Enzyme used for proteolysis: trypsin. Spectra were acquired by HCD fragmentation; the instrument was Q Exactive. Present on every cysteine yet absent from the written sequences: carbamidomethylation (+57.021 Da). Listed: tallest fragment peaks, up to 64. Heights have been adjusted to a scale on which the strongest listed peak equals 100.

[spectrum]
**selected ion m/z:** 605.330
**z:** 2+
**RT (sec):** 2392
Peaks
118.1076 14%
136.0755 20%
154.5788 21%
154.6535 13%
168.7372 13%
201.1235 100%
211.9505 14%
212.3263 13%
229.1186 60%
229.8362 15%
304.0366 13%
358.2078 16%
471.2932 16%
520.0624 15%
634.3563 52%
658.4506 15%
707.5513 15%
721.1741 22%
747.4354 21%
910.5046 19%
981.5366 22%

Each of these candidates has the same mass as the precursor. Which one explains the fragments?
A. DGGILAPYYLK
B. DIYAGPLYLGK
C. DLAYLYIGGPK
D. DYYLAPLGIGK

DLAYLYIGGPK, choice C. How many b and y ions does each candidate match? 0 for A, 3 for B, 7 for C and 0 for D.

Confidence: very strong
Ions assigned: imm Y at 136.08; a2 at 201.12; b2 at 229.12; y4 at 358.21; y5 at 471.29; y6 at 634.36; y7 at 747.44; y8 at 910.50; y9 at 981.54